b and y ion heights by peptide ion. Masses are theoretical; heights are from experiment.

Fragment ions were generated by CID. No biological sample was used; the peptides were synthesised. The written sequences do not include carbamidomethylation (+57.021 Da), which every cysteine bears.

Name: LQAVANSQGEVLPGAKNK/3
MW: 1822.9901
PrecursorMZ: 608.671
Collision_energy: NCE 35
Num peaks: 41
195.129 1 y3(2+)
242.150 7 b2
259.158 1 y5(2+)
261.156 1 y2
307.685 1 y6(2+)
313.187 3 b3
364.227 1 y7(2+)
389.251 1 y3
412.255 2 b4
413.761 1 y8(2+)
460.288 1 y4
478.282 1 y9(2+)
483.293 1 b5
506.793 1 y10(2+)
517.309 1 y5
570.822 3 y11(2+)
597.336 12 b6
614.338 3 y12(2+)
614.362 3 y6
671.360 3 y13(2+)
684.367 1 b7
706.878 19 y14(2+)
727.446 1 y7
756.412 20 y15(2+)
782.428 1 b16(2+)
791.931 100 y16(2+)
812.426 1 b8
826.515 1 y8
839.450 1 b17(2+)
855.960 2 y17(2+)
869.448 1 b9
955.557 1 y9
998.490 1 b10
1012.579 1 y10
1097.559 1 b11
1140.637 1 y11
1210.643 1 b12
1227.669 1 y12
1341.712 1 y13
1364.717 1 b14
1435.754 1 b15

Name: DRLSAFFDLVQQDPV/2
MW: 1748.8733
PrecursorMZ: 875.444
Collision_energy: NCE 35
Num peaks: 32
272.135 1 b2
330.166 9 y3
385.219 1 b3
419.216 1 b7(2+)
458.225 6 y4
472.251 5 b4
476.730 1 b8(2+)
533.272 1 b9(2+)
543.289 10 b5
582.806 1 b10(2+)
586.283 24 y5
646.835 1 b11(2+)
685.352 14 y6
690.357 17 b6
710.865 3 b12(2+)
768.378 22 b13(2+)
798.436 6 y7
816.904 11 b14(2+)
817.930 2 y14(2+)
837.425 22 b7
913.463 7 y8
952.452 15 b8
1060.531 11 y9
1065.536 29 b9
1164.605 100 b10
1207.599 8 y10
1278.636 3 y11
1292.663 25 b11
1365.668 2 y12
1420.722 28 b12
1478.753 2 y13
1535.749 67 b13

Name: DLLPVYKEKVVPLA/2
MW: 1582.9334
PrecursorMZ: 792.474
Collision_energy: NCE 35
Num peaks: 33
229.118 2 b2
300.192 39 y3
342.202 3 b3
378.237 1 y7(2+)
399.260 6 y4
415.245 1 b7(2+)
439.255 1 b4
442.284 1 y8(2+)
498.329 1 y5
523.816 1 y9(2+)
538.324 3 b5
573.350 1 y10(2+)
593.348 1 b10(2+)
621.876 100 y11(2+)
626.424 3 y6
642.882 3 b11(2+)
678.419 17 y12(2+)
691.408 13 b12(2+)
701.387 6 b6
734.961 20 y13(2+)
747.950 32 b13(2+)
755.466 8 y7
829.482 1 b7
883.561 8 y8
958.524 5 b8
1046.625 12 y9
1086.619 5 b9
1145.693 3 y10
1185.688 9 b10
1242.746 20 y11
1284.756 98 b11
1355.830 1 y12
1381.809 1 b12

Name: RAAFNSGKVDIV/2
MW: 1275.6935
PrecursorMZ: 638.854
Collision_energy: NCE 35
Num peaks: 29
228.146 1 b2
231.170 2 y2
299.183 4 b3
315.695 1 y6(2+)
324.167 1 b6(2+)
346.197 1 y3
352.677 1 b7(2+)
359.211 1 y7(2+)
416.232 1 y8(2+)
416.725 4 b8(2+)
445.266 1 y4
446.251 12 b4
466.259 43 b9(2+)
523.773 100 b10(2+)
560.294 19 b5
573.361 6 y5
580.315 92 b11(2+)
630.382 12 y6
647.326 11 b6
704.347 26 b7
717.414 1 y7
831.457 1 y8
832.442 24 b8
931.511 10 b9
978.525 2 y9
1046.538 5 b10
1049.563 1 y10
1120.600 1 y11
1159.622 1 b11

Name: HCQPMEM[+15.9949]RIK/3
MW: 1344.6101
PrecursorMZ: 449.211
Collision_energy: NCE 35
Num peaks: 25
147.113 7 y1
213.581 2 b3(2+)
260.197 2 y2
262.108 51 b4(2+)
282.170 32 y4(2+)
298.097 17 b2
327.628 6 b5(2+)
346.692 4 y5(2+)
392.149 4 b6(2+)
412.212 5 y6(2+)
416.298 12 y3
426.155 81 b3
460.738 13 y7(2+)
523.208 4 b4
524.768 11 y8(2+)
543.718 19 b8(2+)
563.333 17 y4
600.260 37 b9(2+)
604.783 100 y9(2+)
654.249 13 b5
692.376 36 y5
783.291 13 b6
823.416 3 y6
920.469 6 y7
930.327 1 b7

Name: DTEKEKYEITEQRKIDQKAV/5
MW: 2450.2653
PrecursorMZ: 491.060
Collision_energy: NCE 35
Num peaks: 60
159.113 1 y3(2+)
189.123 10 y2
217.082 5 b2
223.142 1 y4(2+)
244.457 1 b6(3+)
267.832 1 y7(3+)
280.656 1 y5(2+)
302.135 1 b5(2+)
317.218 3 y3
319.866 1 y8(3+)
337.198 2 y6(2+)
346.124 4 b3
362.552 100 y9(3+)
366.182 1 b6(2+)
379.521 1 b9(3+)
401.245 1 y7(2+)
405.567 1 y10(3+)
413.203 2 b10(3+)
439.249 9 y11(3+)
445.277 11 y4
447.714 3 b7(2+)
456.217 2 b11(3+)
474.219 4 b4
476.944 30 y12(3+)
512.235 3 b8(2+)
519.958 19 y13(3+)
543.325 8 y9(2+)
550.937 12 b13(3+)
560.304 32 y5
568.777 7 b9(2+)
574.312 35 y14(3+)
593.635 6 b14(3+)
603.262 5 b5
607.846 6 y10(2+)
617.011 2 y15(3+)
619.301 3 b10(2+)
631.330 5 b15(3+)
658.370 14 y11(2+)
660.025 4 y16(3+)
669.672 17 b16(3+)
673.388 1 y6
683.822 21 b11(2+)
702.723 3 y17(3+)
712.359 5 b17(3+)
714.912 9 y12(2+)
731.357 8 b6
755.057 1 b18(3+)
778.736 1 b19(3+)
779.420 2 y19(3+)
779.433 2 y13(2+)
801.483 1 y7
894.420 1 b7
925.013 1 y15(2+)
946.492 1 b15(2+)
957.584 1 y8
989.534 1 y16(2+)
1023.463 1 b8
1136.547 1 b9
1168.626 1 y19(2+)
1237.595 1 b10

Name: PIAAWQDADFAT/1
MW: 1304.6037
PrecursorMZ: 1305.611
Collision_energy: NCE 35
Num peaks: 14
524.235 1 y5
539.298 6 b5
639.262 2 y6
667.356 17 b6
767.321 6 y7
782.383 21 b7
853.420 15 b8
953.400 9 y8
968.447 60 b9
1024.437 2 y9
1095.474 4 y10
1115.516 62 b10
1186.553 100 b11
1208.558 1 y11

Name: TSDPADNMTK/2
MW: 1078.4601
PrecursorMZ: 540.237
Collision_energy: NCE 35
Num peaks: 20
189.087 11 b2
248.160 3 y2
304.114 28 b3
340.158 1 y6(2+)
379.201 2 y3
388.684 18 y7(2+)
401.167 2 b4
446.197 45 y8(2+)
472.204 4 b5
489.713 4 y9(2+)
493.244 11 y4
587.231 8 b6
608.271 8 y5
679.308 7 y6
701.274 2 b7
776.361 100 y7
832.314 3 b8
891.388 63 y8
933.362 6 b9
978.420 2 y9

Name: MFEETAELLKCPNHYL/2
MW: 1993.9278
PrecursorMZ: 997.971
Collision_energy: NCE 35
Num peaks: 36
279.116 2 b2
295.165 2 y2
408.159 5 b3
432.224 9 y3
537.201 5 b4
546.267 3 y4
579.310 2 y9(2+)
638.249 7 b5
643.320 25 y5
679.350 3 y11(2+)
709.286 8 b6
725.341 2 b12(2+)
729.874 10 y12(2+)
782.363 3 b13(2+)
794.395 12 y13(2+)
803.350 48 y6
838.329 20 b7
850.892 64 b14(2+)
858.917 9 y14(2+)
931.445 74 y7
932.424 100 b15(2+)
932.451 100 y15(2+)
951.413 31 b8
1044.530 34 y8
1064.497 29 b9
1157.614 27 y9
1192.592 8 b10
1286.656 14 y10
1352.622 32 b11
1357.693 14 y11
1449.675 2 b12
1458.741 14 y12
1563.718 10 b13
1587.784 1 y13
1700.777 3 b14
1716.826 1 y14

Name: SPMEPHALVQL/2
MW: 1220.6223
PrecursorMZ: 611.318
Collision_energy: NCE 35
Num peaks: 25
185.092 1 b2
260.160 14 y2
316.133 2 b3
340.708 1 y6(2+)
359.229 7 y3
375.666 1 b7(2+)
432.208 3 b8(2+)
445.175 18 b4
453.756 4 y8(2+)
472.313 4 y4
481.742 10 b9(2+)
519.276 9 y9(2+)
542.228 1 b5
543.350 2 y5
545.771 100 b10(2+)
567.802 7 y10(2+)
679.287 4 b6
680.409 2 y6
750.324 5 b7
777.462 27 y7
863.408 16 b8
906.504 9 y8
962.476 47 b9
1037.545 4 y9
1090.535 3 b10